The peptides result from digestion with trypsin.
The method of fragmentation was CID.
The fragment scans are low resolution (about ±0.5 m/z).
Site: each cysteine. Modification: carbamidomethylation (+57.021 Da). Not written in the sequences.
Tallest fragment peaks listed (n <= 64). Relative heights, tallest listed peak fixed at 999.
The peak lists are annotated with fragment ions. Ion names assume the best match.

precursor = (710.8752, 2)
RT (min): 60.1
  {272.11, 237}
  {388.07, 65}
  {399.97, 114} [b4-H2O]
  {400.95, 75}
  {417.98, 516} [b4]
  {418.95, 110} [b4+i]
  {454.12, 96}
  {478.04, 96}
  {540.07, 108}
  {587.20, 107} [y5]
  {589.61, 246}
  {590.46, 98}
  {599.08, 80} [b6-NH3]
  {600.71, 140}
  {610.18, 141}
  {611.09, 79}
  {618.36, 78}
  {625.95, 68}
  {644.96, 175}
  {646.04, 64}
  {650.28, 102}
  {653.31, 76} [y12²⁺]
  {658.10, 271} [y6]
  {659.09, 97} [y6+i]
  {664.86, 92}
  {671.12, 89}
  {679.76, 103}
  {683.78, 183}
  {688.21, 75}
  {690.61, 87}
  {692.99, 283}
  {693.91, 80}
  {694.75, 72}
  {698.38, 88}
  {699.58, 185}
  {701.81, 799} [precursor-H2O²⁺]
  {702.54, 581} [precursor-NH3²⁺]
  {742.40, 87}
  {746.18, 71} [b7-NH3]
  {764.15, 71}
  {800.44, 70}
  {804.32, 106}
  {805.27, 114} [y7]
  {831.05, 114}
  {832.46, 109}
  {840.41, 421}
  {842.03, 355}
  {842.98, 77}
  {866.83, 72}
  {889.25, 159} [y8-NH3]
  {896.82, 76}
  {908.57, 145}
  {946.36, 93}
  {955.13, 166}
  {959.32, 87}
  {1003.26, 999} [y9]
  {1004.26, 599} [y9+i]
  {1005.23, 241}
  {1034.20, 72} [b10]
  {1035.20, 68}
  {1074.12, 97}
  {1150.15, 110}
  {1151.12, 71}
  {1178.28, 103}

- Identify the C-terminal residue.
  Arginine (R).

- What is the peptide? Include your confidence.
  DSNTPTFATVVLR - almost certain, 99%

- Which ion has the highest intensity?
  m/z 1003.26 is assigned as y9, that is, the last 9 residues (PTFATVVLR), charge 1+.

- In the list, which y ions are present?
  y5, y6, y7, y9 and y12.